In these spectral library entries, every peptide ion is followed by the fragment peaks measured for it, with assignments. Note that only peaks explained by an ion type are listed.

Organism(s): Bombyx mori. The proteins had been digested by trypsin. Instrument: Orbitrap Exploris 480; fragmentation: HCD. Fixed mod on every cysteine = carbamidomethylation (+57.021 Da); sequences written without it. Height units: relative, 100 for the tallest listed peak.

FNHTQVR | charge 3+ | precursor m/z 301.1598
110.07: 20 (imm(H)); 112.09: 4 (imm(R-NH3)); 120.08: 100 (imm(F)); 158.09: 5 (y_1-NH3); 175.12: 23 (y_1); 252.11: 9 (internal-NH); 257.16: 2 (y_2-NH3); 274.19: 6 (y_2); 311.68: 8 (y_5-H2O^2); 320.68: 6 (y_5^2);
368.70: 3 (y_6-H2O^2); 369.19: 5 (y_6-NH3^2); 377.70: 3 (y_6^2); 385.22: 5 (y_3-NH3); 402.25: 6 (y_3); 485.28: 2 (y_4-H2O); 503.29: 18 (y_4)
ID confidence: firm, 99%

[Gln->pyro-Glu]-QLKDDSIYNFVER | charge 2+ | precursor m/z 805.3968
175.12: 100 (y_1); 197.13: 9 (a_2); 304.16: 10 (y_2); 403.23: 11 (y_3); 450.24: 11 (b_4-H2O); 468.25: 22 (b_4); 550.30: 14 (y_4); 583.27: 25 (b_5); 664.34: 23 (y_5); 827.41: 63 (y_6);
940.49: 21 (y_7); 1027.52: 37 (y_8); 1142.55: 30 (y_9); 1257.58: 42 (y_10)
ID confidence: firm, 99%

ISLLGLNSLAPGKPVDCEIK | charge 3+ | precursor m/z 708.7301
171.11: 5 (internal-LG); 173.13: 31 (a_2); 183.11: 10 (b_2-H2O); 186.12: 6 (internal-GK); 199.18: 14 (internal-LL-CO); 201.12: 41 (b_2); 202.08: 6 (internal-NS); 227.18: 6 (internal-LL); 228.13: 4 (internal-LN); 260.20: 9 (y_2);
283.18: 19 (internal-PGK); 284.20: 7 (internal-LLG); 285.16: 6 (internal-GLN); 296.20: 53 (b_3-H2O); 297.16: 5 (internal-LNS-H2O); 314.21: 15 (b_3); 315.17: 11 (internal-LNS); 371.23: 8 (y_3-H2O); 372.19: 8 (internal-GLNS); 386.20: 6 (internal-NSLA);
440.25: 4 (internal-KPVD); 466.30: 5 (b_5-H2O); 484.31: 3 (b_5); 549.27: 15 (y_4); 571.80: 15 (y_10^2); 594.33: 4 (internal-PGKPVD); 601.23: 4 (internal-PVDCE); 607.32: 6 (y_11^2); 664.29: 7 (y_5); 714.31: 4 (internal-PVDCEI);
764.40: 7 (y_14^2); 849.45: 20 (y_16^2); 860.42: 47 (y_7); 906.00: 9 (y_17^2); 988.52: 4 (y_8); 1045.54: 8 (y_9); 1124.58: 4 (y_10-H2O); 1142.59: 100 (y_10); 1213.63: 31 (y_11); 1326.71: 6 (y_12);
1413.74: 5 (y_13); 1527.77: 4 (y_14)
ID confidence: firm, 99%

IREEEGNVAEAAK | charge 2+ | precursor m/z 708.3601
147.11: 89 (y_1); 173.09: 6 (internal-AE-CO); 200.14: 13 (y_2-H2O); 201.09: 29 (internal-AE); 201.12: 5 (y_2-NH3); 218.15: 86 (y_2); 253.17: 17 (b_2-NH3); 270.19: 8 (b_2); 272.12: 14 (internal-AEA); 289.19: 73 (y_3);
300.15: 4 (internal-VAE); 399.24: 5 (b_3); 400.22: 11 (y_4-H2O); 406.18: 5 (b_7-NH3^2); 414.70: 18 (b_7^2); 418.23: 24 (y_4); 455.72: 8 (b_8-NH3^2); 464.23: 47 (b_8^2); 489.27: 24 (y_5); 491.24: 5 (b_9-NH3^2);
499.75: 28 (b_9^2); 528.28: 12 (b_4); 555.76: 8 (b_10-NH3^2); 564.27: 24 (b_10^2); 588.34: 6 (y_6); 599.79: 5 (b_11^2); 657.32: 14 (b_5); 699.36: 5 (p-H2O^2); 714.34: 8 (b_6); 759.41: 8 (y_8);
811.37: 4 (b_7-NH3); 828.39: 78 (b_7); 888.45: 5 (y_9); 899.46: 33 (a_8); 910.43: 5 (b_8-NH3); 927.46: 62 (b_8); 970.50: 17 (a_9); 998.49: 63 (b_9); 1099.54: 26 (a_10); 1127.54: 100 (b_10);
1146.53: 11 (y_11); 1170.58: 24 (a_11); 1198.57: 53 (b_11); 1241.62: 39 (a_12); 1269.61: 50 (b_12); 1285.59: 4 (y_12-NH3)
ID confidence: firm, 99%

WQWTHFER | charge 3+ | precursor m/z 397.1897
158.09: 3 (y_1-NH3); 159.09: 100 (imm(W)); 175.12: 29 (y_1); 221.10: 2 (internal-TH-H2O); 239.11: 5 (internal-TH); 285.14: 3 (internal-HF); 286.15: 2 (y_2-H2O); 287.15: 6 (a_2); 294.65: 24 (y_4^2); 297.14: 4 (b_2-H2O);
298.12: 6 (b_2-NH3); 304.16: 14 (y_2); 315.15: 3 (b_2); 345.17: 9 (y_5^2); 416.20: 3 (internal-QWT); 429.70: 4 (y_6-NH3^2); 434.21: 3 (y_3-NH3); 438.21: 2 (y_6^2); 451.23: 56 (y_3); 493.24: 5 (y_7-H2O^2);
493.73: 13 (y_7-NH3^2); 571.26: 3 (y_4-NH3); 588.29: 30 (y_4); 672.32: 2 (y_5-NH3); 689.34: 32 (y_5); 875.41: 3 (y_6)
ID confidence: firm, 99%